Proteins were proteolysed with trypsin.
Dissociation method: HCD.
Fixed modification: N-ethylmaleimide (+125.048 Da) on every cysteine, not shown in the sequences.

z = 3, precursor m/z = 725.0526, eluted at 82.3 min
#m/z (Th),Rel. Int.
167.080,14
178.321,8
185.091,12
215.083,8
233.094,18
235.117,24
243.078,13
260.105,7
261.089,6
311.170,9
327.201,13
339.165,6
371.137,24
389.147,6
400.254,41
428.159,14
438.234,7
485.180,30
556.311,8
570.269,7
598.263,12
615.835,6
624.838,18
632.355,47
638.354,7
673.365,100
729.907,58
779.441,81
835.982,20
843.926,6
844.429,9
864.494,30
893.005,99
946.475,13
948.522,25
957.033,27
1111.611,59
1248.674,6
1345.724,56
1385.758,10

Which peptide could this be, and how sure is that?
EMQGGIVIPHPSEWVIPGVK
Reliability: 0.99
Next best: none in contention

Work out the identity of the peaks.
m/z 167.080: internal PS-H2O
m/z 185.091: internal PS
m/z 233.094: a2
m/z 235.117: internal PH
m/z 243.078: b2-H2O
m/z 260.105: internal MQ
m/z 261.089: b2
m/z 327.201: internal GGIV
m/z 371.137: b3-H2O
m/z 389.147: b3
m/z 400.254: y4
m/z 428.159: b4-H2O
m/z 485.180: b5-H2O
m/z 556.311: y10^2
m/z 598.263: b6-H2O
m/z 615.835: y11-H2O^2
m/z 624.838: y11^2
m/z 638.354: y18^3
m/z 673.365: y12^2
m/z 729.907: y13^2
m/z 779.441: y14^2
m/z 835.982: y15^2
m/z 864.494: y16^2
m/z 893.005: y17^2
m/z 948.522: y18-NH3^2
m/z 957.033: y18^2
m/z 1111.611: y10
m/z 1248.674: y11
m/z 1345.724: y12